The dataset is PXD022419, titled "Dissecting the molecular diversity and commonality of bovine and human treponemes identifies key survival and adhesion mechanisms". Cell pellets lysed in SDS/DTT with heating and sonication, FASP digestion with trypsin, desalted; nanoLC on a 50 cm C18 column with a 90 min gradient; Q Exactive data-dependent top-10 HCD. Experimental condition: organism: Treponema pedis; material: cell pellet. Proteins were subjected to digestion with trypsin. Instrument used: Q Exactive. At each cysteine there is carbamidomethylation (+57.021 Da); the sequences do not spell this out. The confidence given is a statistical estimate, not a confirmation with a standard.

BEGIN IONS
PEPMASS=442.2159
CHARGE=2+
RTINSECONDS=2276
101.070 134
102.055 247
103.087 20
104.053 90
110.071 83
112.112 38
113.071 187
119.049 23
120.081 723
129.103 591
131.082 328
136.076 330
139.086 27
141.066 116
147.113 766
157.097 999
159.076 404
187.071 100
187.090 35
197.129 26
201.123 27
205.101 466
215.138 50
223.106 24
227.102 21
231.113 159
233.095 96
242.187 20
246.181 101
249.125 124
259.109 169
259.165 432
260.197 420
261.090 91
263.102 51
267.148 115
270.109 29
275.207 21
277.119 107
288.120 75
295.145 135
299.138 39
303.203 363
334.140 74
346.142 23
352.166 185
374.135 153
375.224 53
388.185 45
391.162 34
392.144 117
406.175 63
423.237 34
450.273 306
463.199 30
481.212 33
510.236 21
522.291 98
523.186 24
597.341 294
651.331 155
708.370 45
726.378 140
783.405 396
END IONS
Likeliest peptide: TMEFDIK
Estimated probability: 99%
Mods: none | Calculated monoisotopic mass: 882.4157 Da | Precursor mass error: +1.7 ppm | Bond coverage: 5 of 6 | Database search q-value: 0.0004 | Residues the ladder does not order: T1-M2
Peak annotations: 102.055 (imm. E), 104.053 (imm. M), 120.081 (imm. F), 129.103 (y1-H2O+), 147.113 (y1+), 205.101 (a2+), 233.095 (b2+), 242.187 (y2-H2O+), 260.197 (y2+), 334.140 (a3+), 374.135 (internal EFD-H2O), 375.224 (y3+), 392.144 (internal EFD), 522.291 (y4+), 523.186 (internal MEFD), 651.331 (y5+)
Probably co-isolated: TGEFFGVK/2 at m/z 442.73, with 159.076 (b2+), 246.181 (y2+), 288.120 (b3+), 303.203 (y3+), 450.273 (y4+), 597.341 (y5+), 726.378 (y6+), 783.405 (y7+)